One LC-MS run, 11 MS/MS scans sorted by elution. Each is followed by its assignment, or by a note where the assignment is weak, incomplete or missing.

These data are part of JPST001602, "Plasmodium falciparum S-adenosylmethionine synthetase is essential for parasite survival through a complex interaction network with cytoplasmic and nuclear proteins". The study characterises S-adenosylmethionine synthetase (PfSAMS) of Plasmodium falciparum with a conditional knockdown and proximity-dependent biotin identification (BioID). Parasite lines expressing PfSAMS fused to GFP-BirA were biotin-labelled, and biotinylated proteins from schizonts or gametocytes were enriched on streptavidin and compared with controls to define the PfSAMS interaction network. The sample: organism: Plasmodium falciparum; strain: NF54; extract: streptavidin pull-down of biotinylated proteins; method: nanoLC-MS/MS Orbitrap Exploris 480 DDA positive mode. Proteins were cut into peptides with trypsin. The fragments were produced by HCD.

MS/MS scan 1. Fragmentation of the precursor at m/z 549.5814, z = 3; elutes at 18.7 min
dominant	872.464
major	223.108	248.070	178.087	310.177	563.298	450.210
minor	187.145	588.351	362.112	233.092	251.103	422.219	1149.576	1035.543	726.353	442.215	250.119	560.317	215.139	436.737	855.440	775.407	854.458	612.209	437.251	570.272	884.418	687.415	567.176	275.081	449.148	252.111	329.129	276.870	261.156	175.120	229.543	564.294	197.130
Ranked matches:
1) YSSC[Carbamidomethyl]NYPTNHIYK - 0.99
Formula: C73H103N19O23S
Precursor error: +1.7 ppm
Intensity explained: 62%
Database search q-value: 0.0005
Residues the ladder does not order: Y1-S2, S3-C4, T8-N9, H10-I11, Y12-K13
Ions assigned: 872.464: y7 | 223.108: a2 | 248.070: int SC[Carbamidomethyl] | 310.177: y2 | 563.298: int PTNHI | 450.210: int PTNH | 362.112: int SC[Carbamidomethyl]N | 233.092: b2-H2O | 251.103: b2 | 1149.576: y9 | 560.317: y4 | 436.737: y7++ | 855.440: y7-NH3 | 775.407: y6 | 854.458: y7-H2O | 612.209: b5 | 275.081: int C[Carbamidomethyl]N | 449.148: int SSC[Carbamidomethyl]N | 252.111: int NH

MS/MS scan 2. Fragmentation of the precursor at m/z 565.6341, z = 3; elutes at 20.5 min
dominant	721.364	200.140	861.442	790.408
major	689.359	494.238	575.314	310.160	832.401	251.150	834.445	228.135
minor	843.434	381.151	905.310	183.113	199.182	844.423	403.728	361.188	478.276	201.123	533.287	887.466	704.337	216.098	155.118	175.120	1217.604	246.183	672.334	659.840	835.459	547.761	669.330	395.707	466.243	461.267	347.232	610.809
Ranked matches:
1) NLIHNEIATNNNTVK - 0.99
Formula: C71H119N23O25
Precursor error: +3.4 ppm
Intensity explained: 78%
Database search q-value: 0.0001
Residues the ladder does not order: N1-L2, I3-H4, N5-E6, V14-K15
Ions assigned: 721.364: b6 | 200.140: a2 | 861.442: y8 | 790.408: y7 | 689.359: y6 | 494.238: int IHNE | 575.314: y5 | 251.150: int IH | 834.445: b7 | 228.135: b2 | 843.434: y8-H2O | 381.151: int HNE | 183.113: int TV-H2O | 844.423: y8-NH3 | 361.188: b6++ | 478.276: b4 | 201.123: int TV | 887.466: b8-H2O | 704.337: b6-NH3 | 216.098: int TN | 1217.604: y11 | 246.183: y2 | 672.334: y6-NH3 | 669.330: y12-NH3++ | 395.707: y7++ | 461.267: y4 | 347.232: y3

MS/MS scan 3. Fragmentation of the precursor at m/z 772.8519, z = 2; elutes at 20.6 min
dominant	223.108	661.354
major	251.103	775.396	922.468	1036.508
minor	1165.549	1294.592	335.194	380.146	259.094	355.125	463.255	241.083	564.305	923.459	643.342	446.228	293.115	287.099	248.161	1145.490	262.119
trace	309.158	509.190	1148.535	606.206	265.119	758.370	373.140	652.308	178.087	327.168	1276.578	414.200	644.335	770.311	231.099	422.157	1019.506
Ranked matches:
1) SYEENFNPTQSTK - 0.99
Formula: C66H97N17O26
Precursor error: +6.6 ppm
Intensity explained: 93%
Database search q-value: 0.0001
Residues the ladder does not order: S1-Y2, T12-K13
Ions assigned: 223.108: a2 | 661.354: y6 | 251.103: b2 | 775.396: y7 | 922.468: y8 | 1036.508: y9 | 1165.549: y10 | 1294.592: y11 | 335.194: y3 | 380.146: b3 | 259.094: int EE | 355.125: int EEN-H2O | 463.255: y4 | 241.083: int EE-H2O | 564.305: y5 | 643.342: y6-H2O | 446.228: y4-NH3 | 293.115: int YE | 248.161: y2 | 262.119: int NF | 309.158: int PTQ-H2O | 509.190: b4 | 1148.535: y10-NH3 | 606.206: b5-NH3 | 265.119: int YE-CO | 758.370: y7-NH3 | 373.140: int EEN | 327.168: int PTQ | 1276.578: y11-H2O | 414.200: int PTQS | 231.099: int EE-CO | 422.157: int YEE

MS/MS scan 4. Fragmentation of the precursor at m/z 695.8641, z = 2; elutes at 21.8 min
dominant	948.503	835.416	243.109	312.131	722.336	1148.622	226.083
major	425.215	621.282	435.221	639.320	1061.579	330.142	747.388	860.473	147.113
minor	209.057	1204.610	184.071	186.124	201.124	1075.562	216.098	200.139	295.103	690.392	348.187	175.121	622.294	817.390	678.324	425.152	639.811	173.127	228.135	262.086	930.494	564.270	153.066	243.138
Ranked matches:
1) NQSIIITGESGSGK - 0.99
Formula: C57H99N17O23
Precursor error: +2.6 ppm
Intensity explained: 73%
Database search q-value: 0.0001
Residues the ladder does not order: N1-Q2, G11-G13
Ions assigned: 948.503: y10 | 835.416: y9 | 243.109: b2 | 312.131: b3-H2O | 722.336: y8 | 1148.622: y12 | 226.083: b2-NH3 | 425.215: b4-H2O | 621.282: y7 | 435.221: y5 | 1061.579: y11 | 330.142: b3 | 147.113: y1 | 186.124: y2-H2O | 201.124: int SI | 216.098: int QS | 348.187: y4 | 173.127: int SI-CO | 930.494: y10-H2O | 564.270: y6

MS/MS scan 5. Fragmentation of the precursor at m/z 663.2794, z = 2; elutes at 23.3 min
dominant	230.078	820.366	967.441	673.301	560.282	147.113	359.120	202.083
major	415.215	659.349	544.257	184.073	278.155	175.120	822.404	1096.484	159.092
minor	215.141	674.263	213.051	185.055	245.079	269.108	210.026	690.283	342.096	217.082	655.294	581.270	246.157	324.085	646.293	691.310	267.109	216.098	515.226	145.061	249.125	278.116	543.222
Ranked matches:
1) NDEFFEEHMK - 0.99
Formula: C58H80N14O20S
Precursor error: +3.7 ppm
Intensity explained: 64%
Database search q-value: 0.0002
Residues the ladder does not order: N1-D2
Ions assigned: 230.078: b2 | 820.366: y6 | 967.441: y7 | 673.301: y5 | 147.113: y1 | 359.120: b3 | 202.083: a2 | 415.215: y3 | 544.257: y4 | 278.155: y2 | 1096.484: y8 | 213.051: b2-NH3 | 245.079: int DE | 269.108: int HM | 342.096: b3-NH3 | 217.082: int DE-CO | 655.294: y5-H2O | 267.109: int EH | 543.222: int FEEH

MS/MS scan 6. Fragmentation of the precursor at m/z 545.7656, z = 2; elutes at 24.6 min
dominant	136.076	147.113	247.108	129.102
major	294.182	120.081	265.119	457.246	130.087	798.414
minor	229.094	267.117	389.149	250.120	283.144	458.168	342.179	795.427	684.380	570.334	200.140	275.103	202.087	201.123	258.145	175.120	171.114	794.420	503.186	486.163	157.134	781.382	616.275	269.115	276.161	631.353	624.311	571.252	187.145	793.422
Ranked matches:
1) EYNNIYFK - 0.99
Formula: C52H71N11O15
Precursor error: +3.2 ppm
Intensity explained: 66%
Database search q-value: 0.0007
Residues the ladder does not order: E1-Y2
Ions assigned: 136.076: imm. Y | 147.113: y1 | 129.102: y1-H2O | 294.182: y2 | 120.081: imm. F | 265.119: a2 | 457.246: y3 | 130.087: y1-NH3 | 798.414: y6 | 229.094: int NN | 389.149: b3-H2O | 342.179: int NNI | 684.380: y5 | 570.334: y4 | 275.103: b2-H2O | 503.186: b4-H2O | 781.382: y6-NH3 | 616.275: b5-H2O

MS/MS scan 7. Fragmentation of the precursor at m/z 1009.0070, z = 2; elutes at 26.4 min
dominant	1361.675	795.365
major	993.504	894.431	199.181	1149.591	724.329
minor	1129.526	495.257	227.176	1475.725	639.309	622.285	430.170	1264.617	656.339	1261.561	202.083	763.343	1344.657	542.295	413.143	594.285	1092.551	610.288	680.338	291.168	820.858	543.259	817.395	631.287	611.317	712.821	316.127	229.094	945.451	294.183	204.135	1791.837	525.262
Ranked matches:
1) LISNNNPDGVVVANDSNFK - 0.99
Formula: C86H137N25O31
Precursor error: +4.1 ppm
Intensity explained: 75%
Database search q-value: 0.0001
Residues the ladder does not order: S3-N5, G9-V10, S16-N17, F18-K19
Ions assigned: 1361.675: y13 | 795.365: y7 | 993.504: y9 | 894.431: y8 | 199.181: a2 | 1149.591: y11 | 724.329: y6 | 495.257: y4 | 227.176: b2 | 1475.725: y14 | 639.309: b6-NH3 | 430.170: int SNNN | 1264.617: y12 | 656.339: b6 | 202.083: int SN | 1344.657: y13-NH3 | 542.295: b5 | 610.288: y5 | 316.127: int SNN | 229.094: int NN | 294.183: y2 | 525.262: b5-NH3

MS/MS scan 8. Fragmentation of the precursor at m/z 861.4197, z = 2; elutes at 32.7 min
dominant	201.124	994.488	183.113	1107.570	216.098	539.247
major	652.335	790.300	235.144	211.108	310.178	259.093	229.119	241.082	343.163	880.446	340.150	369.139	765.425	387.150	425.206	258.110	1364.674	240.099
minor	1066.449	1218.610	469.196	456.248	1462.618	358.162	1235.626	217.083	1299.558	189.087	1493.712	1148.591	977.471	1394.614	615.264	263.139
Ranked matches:
1) EVEEQINDIINDYK - 0.99
Formula: C74H116N18O29
Precursor error: +5.4 ppm
Intensity explained: 74%
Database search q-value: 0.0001
Residues the ladder does not order: E1-V2, Y13-K14
Ions assigned: 201.124: a2 | 994.488: y8 | 1107.570: y9 | 539.247: y4 | 652.335: y5 | 211.108: b2-H2O | 310.178: y2 | 259.093: int EE | 229.119: b2 | 241.082: int EE-H2O | 343.163: int IND | 880.446: y7 | 340.150: b3-H2O | 369.139: int EEQ-H2O | 765.425: y6 | 387.150: int EEQ | 425.206: y3 | 258.110: int EQ | 1364.674: y11 | 240.099: int EQ-H2O | 1218.610: y10-NH3 | 469.196: b4-H2O | 456.248: int INDI | 358.162: b3 | 1235.626: y10 | 1493.712: y12 | 977.471: y8-NH3 | 615.264: b5

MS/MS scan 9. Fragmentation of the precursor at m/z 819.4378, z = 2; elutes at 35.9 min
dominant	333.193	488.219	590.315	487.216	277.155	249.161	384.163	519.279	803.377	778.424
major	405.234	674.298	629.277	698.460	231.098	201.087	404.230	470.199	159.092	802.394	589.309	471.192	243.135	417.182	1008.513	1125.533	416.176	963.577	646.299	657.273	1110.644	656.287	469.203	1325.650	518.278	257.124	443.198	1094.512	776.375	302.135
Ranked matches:
1) VNNNSFTYPSILLR - 0.60
Ions assigned: 590.315: y10-NH3++ | 698.460: y6

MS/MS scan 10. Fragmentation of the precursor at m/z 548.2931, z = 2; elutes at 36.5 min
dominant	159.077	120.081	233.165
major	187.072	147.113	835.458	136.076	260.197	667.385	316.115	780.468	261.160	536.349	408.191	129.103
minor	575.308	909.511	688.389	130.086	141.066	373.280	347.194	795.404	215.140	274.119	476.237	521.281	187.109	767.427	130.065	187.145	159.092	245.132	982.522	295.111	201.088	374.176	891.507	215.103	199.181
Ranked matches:
1) DAELMYLLK - 0.99
Formula: C50H82N10O15S
Precursor error: +3.2 ppm
Intensity explained: 56%
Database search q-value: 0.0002
Residues the ladder does not order: D1-A2
Ions assigned: 159.077: a2 | 187.072: b2 | 147.113: y1 | 136.076: imm. Y | 260.197: y2 | 667.385: y5 | 316.115: b3 | 780.468: y6 | 536.349: y4 | 129.103: y1-H2O | 909.511: y7 | 130.086: y1-NH3 | 373.280: y3 | 521.281: int LMYL | 245.132: int LM | 295.111: int MY | 201.088: int AE | 374.176: int ELM | 891.507: y7-H2O
Probably co-isolated: LFFLVEAEK [z=2] - 261.160: b2 | 347.194: y3 | 476.237: y4 | 575.308: y5 | 688.389: y6 | 835.458: y7 | 982.522: y8

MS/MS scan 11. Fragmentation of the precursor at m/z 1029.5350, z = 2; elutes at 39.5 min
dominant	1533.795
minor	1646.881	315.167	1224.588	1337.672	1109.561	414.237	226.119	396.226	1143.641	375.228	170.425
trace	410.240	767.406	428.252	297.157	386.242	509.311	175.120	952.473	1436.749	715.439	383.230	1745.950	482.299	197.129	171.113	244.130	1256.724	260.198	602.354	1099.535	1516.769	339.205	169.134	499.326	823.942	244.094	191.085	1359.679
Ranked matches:
1) GINEDC[Carbamidomethyl]LINNSILNIDIK - 0.90
Formula: C87H148N24O31S
Precursor error: +4.4 ppm
Intensity explained: 9%
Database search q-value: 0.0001
Residues the ladder does not order: G1-I2, N3-L7, N9-I12, N14-I15, I17-K18
Ions assigned: 1143.641: y10 | 375.228: y3 | 715.439: y6 | 171.113: b2 | 1256.724: y11 | 260.198: y2 | 602.354: y5